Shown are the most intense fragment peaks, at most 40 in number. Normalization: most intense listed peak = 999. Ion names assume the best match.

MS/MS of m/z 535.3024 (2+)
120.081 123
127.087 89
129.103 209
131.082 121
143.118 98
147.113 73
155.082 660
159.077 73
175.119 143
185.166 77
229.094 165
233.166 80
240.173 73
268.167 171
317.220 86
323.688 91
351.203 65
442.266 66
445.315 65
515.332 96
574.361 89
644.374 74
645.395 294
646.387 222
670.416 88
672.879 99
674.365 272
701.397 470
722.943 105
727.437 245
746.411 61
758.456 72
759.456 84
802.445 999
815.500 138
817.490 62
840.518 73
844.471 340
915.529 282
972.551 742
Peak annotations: 175.12 is y1; 515.33 is y4; 644.37 is y5; 701.40 is y6; 351.20 is y6++; 802.45 is y7; 915.53 is y8; 972.55 is y9; 155.08 is b2; 268.17 is b3; 127.09 is a2; 240.17 is a3; 131.08 is internal TG-CO; 159.08 is internal TG
Rank 1: PGITGENLLR, 90%
Modifications: none
Molecular formula: C46H80N14O15
Calculated monoisotopic mass: 1068.5928 Da
Intensity explained: 55%
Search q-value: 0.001
Source protein: Small ribosomal subunit protein uS4 (rpsD, A0A1M6GAD1)
Position in protein: 85-94

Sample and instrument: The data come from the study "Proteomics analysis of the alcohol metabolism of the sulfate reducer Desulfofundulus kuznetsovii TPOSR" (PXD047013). The analysed material came from Desulfofundulus sp. TPOSR. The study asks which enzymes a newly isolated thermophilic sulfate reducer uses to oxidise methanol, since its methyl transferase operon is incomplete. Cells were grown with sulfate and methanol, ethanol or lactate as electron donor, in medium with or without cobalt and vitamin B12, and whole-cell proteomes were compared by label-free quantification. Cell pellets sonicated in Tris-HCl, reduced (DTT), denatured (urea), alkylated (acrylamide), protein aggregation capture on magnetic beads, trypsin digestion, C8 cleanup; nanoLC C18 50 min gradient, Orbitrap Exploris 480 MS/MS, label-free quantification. Sample conditions: strain: TPOSR (DSM 110707); genome: GCF_011393055.1; material: cells; treatment: lactate (20 mM) as electron donor; time: mid-exponential phase. The proteins were cleaved with trypsin. Acquisition: HCD on Orbitrap Exploris 480.